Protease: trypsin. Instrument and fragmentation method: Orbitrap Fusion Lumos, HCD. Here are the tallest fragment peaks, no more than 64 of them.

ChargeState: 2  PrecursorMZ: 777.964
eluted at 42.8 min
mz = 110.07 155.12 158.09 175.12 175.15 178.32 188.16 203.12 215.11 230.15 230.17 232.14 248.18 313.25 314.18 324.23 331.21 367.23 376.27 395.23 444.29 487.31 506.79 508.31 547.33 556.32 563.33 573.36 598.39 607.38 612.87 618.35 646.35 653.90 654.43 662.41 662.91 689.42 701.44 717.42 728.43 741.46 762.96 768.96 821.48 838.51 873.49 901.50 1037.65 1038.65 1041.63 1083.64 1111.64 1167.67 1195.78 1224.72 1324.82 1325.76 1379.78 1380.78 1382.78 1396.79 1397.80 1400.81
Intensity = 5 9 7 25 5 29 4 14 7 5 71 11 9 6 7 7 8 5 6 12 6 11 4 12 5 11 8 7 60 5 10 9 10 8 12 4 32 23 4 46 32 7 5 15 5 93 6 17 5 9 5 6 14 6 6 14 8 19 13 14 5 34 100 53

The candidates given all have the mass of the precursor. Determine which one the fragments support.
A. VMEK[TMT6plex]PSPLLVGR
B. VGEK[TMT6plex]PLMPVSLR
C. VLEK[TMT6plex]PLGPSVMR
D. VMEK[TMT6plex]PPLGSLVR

The answer is A. In terms of matched b and y ions, the counts are 18 for A, 2 for B, 3 for C and 9 for D.

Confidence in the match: confident
Peak labels:
m/z 158.09: y1-NH3
m/z 175.12: y1
m/z 203.12: a2
m/z 215.11: y2-NH3
m/z 230.17: cleaved tag
m/z 232.14: y2
m/z 314.18: y3-NH3
m/z 324.23: internal PLL
m/z 331.21: y3
m/z 395.23: internal PSPL
m/z 444.29: y4
m/z 487.31: internal EK[TMT6plex]
m/z 508.31: internal PSPLL
m/z 556.32: b8^2
m/z 598.39: y9^2
m/z 607.38: internal PSPLLV
m/z 612.87: b9^2
m/z 618.35: internal MEK[TMT6plex]
m/z 654.43: y6
m/z 662.91: y10^2
m/z 689.42: a4
m/z 717.42: b4
m/z 728.43: y11^2
m/z 741.46: y7
m/z 768.96: p-H2O^2
m/z 821.48: y8-NH3
m/z 838.51: y8
m/z 901.50: b6
m/z 1083.64: a8
m/z 1111.64: b8
m/z 1195.78: y9
m/z 1224.72: b9
m/z 1324.82: y10